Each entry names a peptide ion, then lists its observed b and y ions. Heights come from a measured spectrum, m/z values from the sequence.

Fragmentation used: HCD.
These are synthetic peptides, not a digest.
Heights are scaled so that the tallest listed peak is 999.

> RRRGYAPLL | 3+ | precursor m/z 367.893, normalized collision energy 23
132.102	329	y1
380.720	367	b6^2
429.246	101	b7^2
485.788	999	b8^2

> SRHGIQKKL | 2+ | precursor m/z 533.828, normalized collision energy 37
244.140	130	b2
260.197	390	y2
404.233	130	b7^2
438.221	190	b4
468.280	260	b8^2
551.305	480	b5
679.363	739	b6
807.458	999	b7

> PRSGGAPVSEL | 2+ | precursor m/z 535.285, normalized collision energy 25
132.102	110	y1
254.161	40	b2
261.145	120	y2
312.167	300	b7^2
348.177	270	y3
361.701	180	b8^2
405.217	230	b9^2
447.245	30	y4
455.236	10	b5
469.738	699	b10^2
526.273	699	b6
544.298	240	y5
623.326	30	b7
722.394	999	b8
809.426	340	b9
816.410	20	y9
938.469	310	b10

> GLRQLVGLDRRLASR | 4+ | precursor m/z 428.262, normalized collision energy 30
253.496	999	y6^3
379.741	20	y6^2
568.357	20	b5
952.557	40	b9

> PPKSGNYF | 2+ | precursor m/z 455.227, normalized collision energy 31
166.086	999	y1
195.113	60	b2
323.208	140	b3
329.150	200	y2
372.687	110	b7^2
406.701	90	y7^2
467.261	50	b5
581.304	589	b6
715.341	70	y6
744.367	380	b7
812.394	739	y7

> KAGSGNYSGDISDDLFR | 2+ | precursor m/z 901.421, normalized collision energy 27
175.119	302	y1
200.139	128	b2
257.161	58	b3
322.187	105	y2
344.193	81	b4
401.214	70	b5
435.271	662	y3
515.257	163	b6
550.298	662	y4
644.296	12	y11^2
665.325	81	y5
678.321	267	b7
684.289	46	b14^2
752.357	441	y6
765.353	186	b8
773.344	23	y14^2
801.855	139	y15^2
822.374	46	b9
837.374	325	y16^2
865.441	837	y7
937.401	523	b10
980.468	151	y8
1037.490	581	y9
1050.485	128	b11
1124.522	999	y10
1137.517	12	b12
1252.544	267	b13
1287.585	430	y11
1367.571	360	b14
1401.628	174	y12
1458.650	221	y13
1480.655	70	b15
1545.682	128	y14
1602.703	349	y15
1627.724	70	b16
1673.740	360	y16

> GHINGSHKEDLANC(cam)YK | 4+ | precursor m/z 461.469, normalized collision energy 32
147.113	160	y1
195.088	999	b2
235.607	20	y3^2
292.628	20	y4^2
308.172	230	b3
310.176	300	y2
328.147	30	y5^2
352.167	30	b7^2
359.169	260	b10^3
396.863	20	b11^3
416.215	80	b8^2
420.542	10	b12^3
422.215	70	b4
458.557	20	b13^3
470.207	350	y3
479.236	70	b5
480.736	130	b9^2
506.724	80	y8^2
566.268	60	b6
570.771	10	y9^2
584.250	729	y4
594.791	130	b11^2
630.310	50	b12^2
655.287	380	y5
687.331	20	b13^2
703.327	50	b7
711.328	20	y12^2
767.347	30	b14^2
768.349	130	y13^2
831.422	10	b8
883.398	30	y7
1012.440	150	y8